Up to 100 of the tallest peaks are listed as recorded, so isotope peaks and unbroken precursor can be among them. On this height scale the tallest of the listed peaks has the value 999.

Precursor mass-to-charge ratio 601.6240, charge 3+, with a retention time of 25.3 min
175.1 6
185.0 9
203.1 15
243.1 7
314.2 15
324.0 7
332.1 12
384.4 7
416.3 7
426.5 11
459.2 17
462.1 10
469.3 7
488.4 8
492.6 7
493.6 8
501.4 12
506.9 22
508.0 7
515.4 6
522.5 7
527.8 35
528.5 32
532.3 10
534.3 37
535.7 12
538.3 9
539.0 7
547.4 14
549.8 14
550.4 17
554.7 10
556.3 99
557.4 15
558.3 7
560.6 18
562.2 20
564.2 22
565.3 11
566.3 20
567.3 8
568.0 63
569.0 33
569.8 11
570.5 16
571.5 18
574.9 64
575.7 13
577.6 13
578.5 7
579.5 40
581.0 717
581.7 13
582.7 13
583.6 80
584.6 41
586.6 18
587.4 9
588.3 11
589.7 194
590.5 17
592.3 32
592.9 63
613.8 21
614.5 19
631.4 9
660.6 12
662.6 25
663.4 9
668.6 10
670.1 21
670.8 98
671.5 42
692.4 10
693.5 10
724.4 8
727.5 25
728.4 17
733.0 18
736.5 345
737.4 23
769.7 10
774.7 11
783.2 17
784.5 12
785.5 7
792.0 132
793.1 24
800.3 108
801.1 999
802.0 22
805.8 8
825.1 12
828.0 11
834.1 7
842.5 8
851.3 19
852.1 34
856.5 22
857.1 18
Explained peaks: 801.1 = y13^2; 736.5 = y12^2; 792.0 = y13-18^2; 556.3 = y9^2; 670.8 = y11^2; 506.9 = y8^2; 613.8 = y10^2
Sequence: TTEMNDVTNHQPNR[+10.0083]K[+8.0142], probability 99%
Elemental formula: C59[13C]12H117N19[15N]6O27S | Calculated mass: 1801.8496 Da | Precursor mass error: +0.3 ppm | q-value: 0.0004 | Species: Staphylococcus aureus | Stretches of unproven order: T8-K15

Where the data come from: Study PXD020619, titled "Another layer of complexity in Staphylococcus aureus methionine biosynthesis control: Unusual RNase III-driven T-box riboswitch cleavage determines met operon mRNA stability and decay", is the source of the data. The sample originates from Staphylococcus aureus subsp. aureus str. Newman. The protease used was trypsin. Fragmentation was carried out by CID. Low-resolution MS/MS; allow 0.5 m/z on fragment masses.